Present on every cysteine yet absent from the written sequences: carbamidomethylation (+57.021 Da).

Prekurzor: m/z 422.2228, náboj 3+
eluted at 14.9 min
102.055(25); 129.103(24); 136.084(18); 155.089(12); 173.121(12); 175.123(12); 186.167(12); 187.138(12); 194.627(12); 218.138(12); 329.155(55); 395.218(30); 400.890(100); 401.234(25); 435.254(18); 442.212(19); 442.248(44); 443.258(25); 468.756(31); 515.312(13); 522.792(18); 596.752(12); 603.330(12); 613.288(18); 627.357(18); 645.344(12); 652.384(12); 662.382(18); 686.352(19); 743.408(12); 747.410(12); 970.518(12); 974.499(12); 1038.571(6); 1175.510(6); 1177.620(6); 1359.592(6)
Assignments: 329.155 = b3; 400.890 = precursor-CH4SO 3+; 442.248 = b4; 468.756 = y7 2+; 686.352 = b6
Peptide call: RGDLPFTM[Oxidation]RR (fairly confident, 90%)
Modified residues: oxidation on M8 | Formula: C53H89N19O15S | Theoretical neutral mass: 1263.6506 Da | Precursor error: -3.2 ppm | Explained intensity: 34%

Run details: Source species: Cyprinus carpio. Sample details: material: skin mucus; treatment: non-exposed control; group: non-exposed control. Protease used: trypsin. Analysis was carried out on TripleTOF 5600.